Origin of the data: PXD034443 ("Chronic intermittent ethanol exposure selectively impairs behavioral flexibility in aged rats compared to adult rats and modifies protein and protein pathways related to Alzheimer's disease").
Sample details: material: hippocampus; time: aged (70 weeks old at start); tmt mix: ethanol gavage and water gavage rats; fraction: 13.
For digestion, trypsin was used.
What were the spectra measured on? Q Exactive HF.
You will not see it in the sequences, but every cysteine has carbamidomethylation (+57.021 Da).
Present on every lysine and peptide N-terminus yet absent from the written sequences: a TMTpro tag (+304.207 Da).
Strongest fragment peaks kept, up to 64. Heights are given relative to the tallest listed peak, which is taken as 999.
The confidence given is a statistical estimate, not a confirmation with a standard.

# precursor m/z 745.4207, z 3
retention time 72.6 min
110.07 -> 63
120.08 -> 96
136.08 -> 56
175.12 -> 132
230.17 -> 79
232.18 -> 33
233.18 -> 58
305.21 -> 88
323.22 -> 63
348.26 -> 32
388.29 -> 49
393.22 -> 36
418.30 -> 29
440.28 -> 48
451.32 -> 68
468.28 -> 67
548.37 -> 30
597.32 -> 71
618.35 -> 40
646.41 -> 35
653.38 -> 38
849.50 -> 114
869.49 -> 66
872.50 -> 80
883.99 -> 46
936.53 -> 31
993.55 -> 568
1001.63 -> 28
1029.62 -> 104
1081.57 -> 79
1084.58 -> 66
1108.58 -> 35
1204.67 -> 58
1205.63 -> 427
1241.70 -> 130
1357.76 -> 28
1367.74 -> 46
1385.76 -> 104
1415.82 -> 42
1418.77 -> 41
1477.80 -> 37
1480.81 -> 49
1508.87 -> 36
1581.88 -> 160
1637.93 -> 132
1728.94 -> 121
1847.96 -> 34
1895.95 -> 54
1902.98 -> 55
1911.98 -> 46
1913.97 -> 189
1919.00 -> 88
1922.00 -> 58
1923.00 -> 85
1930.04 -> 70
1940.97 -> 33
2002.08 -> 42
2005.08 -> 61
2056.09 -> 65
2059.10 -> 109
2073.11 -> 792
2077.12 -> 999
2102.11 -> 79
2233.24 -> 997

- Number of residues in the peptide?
  Its length is 14 residues.

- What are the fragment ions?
  * 175.12 = y1 +R
* 393.22 = y3 +AF
* 653.38 = y5 +FI
* 849.50 = y7 +PV
* 936.53 = y8 +S
* 993.55 = y9 +G
* 1108.58 = y10 +D
* 1205.63 = y11 +P
* 1637.93 = y12 +K
* 883.99 = y13++ +E
* 468.28 = b1 +Y
* 597.32 = b2 +E
* 1029.62 = b3 +K
* 1241.70 = b5 +PD
* 1385.76 = b7 +GS
* 1581.88 = b9 +PV
* 1728.94 = b10 +F
* 1367.74 = b7-H2O
* 440.28 = a1
* 1001.63 = a3
* 1357.76 = a7
* 120.08 = immonium F
* 136.08 = immonium Y
* 305.21 = whole tag

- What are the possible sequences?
  YEKPDGSPVFIAFR (confident)

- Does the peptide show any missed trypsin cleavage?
  No site was missed.

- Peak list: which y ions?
  y1, y3, y5, y7, y8, y9, y10, y11, y12 and y13.

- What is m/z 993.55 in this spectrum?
  m/z 993.55 is assigned as y9, that is, the last 9 residues (GSPVFIAFR), charge 1+.

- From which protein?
  CD166 antigen (Alcam, O35112), residues 58 to 71.